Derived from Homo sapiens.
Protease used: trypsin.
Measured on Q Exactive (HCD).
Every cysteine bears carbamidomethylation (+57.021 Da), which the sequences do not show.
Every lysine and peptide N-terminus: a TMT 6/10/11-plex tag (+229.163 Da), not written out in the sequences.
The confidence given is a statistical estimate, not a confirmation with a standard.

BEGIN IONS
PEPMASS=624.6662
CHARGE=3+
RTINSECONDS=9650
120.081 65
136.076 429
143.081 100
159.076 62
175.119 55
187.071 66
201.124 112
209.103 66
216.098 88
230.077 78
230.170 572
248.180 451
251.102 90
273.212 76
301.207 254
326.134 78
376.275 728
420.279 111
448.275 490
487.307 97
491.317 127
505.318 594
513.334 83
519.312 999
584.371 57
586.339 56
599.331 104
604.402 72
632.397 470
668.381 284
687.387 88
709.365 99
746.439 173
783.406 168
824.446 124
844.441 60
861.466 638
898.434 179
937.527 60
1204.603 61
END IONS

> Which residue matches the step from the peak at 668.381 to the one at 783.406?
For a gap of 115.025, the match is aspartate (D), with residue mass 115.027.

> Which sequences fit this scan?
AFALNDLDDYEK - secure, 99%

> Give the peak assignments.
[(120.081, "imm. F"), (136.076, "imm. Y"), (230.077, "ND internal"), (230.170, "whole tag"), (273.212, "a1"), (301.207, "b1"), (376.275, "y1"), (420.279, "a2"), (448.275, "b2"), (487.307, "y2-H2O"), (491.317, "a3"), (505.318, "y2"), (519.312, "b3"), (604.402, "a4"), (632.397, "b4"), (668.381, "y3"), (746.439, "b5"), (783.406, "y4"), (844.441, "b6-NH3"), (861.466, "b6"), (898.434, "y5"), (1204.603, "b9")]

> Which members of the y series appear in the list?
y1, y2, y3, y4 and y5.

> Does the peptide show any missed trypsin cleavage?
Missed cleavages: none.

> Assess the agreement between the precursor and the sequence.
Theory gives m/z 624.6646; the error is then +2.6 ppm.